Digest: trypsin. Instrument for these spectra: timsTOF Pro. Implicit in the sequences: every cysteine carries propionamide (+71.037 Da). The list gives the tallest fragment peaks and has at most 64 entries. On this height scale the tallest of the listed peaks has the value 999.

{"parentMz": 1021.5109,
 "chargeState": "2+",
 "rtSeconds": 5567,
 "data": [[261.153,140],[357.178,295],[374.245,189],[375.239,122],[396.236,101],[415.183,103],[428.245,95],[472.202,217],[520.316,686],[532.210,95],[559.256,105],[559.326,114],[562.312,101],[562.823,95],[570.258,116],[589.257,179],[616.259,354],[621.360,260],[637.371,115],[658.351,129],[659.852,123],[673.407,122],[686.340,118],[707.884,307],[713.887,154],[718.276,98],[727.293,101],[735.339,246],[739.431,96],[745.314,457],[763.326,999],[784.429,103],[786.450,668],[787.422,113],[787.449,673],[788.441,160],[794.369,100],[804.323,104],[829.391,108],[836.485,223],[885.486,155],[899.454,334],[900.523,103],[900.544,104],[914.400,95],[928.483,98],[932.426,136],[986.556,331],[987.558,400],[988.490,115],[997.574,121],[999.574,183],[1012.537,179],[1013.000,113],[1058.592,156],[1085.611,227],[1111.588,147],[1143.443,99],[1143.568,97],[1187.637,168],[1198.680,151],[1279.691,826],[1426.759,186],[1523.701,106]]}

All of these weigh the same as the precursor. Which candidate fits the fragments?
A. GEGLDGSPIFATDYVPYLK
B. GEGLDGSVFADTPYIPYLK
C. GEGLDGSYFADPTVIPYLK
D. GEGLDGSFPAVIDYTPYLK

The answer is D, GEGLDGSFPAVIDYTPYLK. The b and y ion matches total 7 for A, 7 for B, 7 for C and 15 for D.

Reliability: firm, 99%
Assignments: b4+ = 357.178, EGLD internal = 415.183, b5+ = 472.202, y4+ = 520.316, b7+ = 616.259, y5+ = 621.360, y12++ = 713.887, b8-H2O+ = 745.314, b8+ = 763.326, y6+ = 784.429, y7+ = 899.454, y17++ = 928.483, y8+ = 1012.537, p-NH3++ = 1013.000, y9+ = 1111.588, b12+ = 1143.568, y11+ = 1279.691, y12+ = 1426.759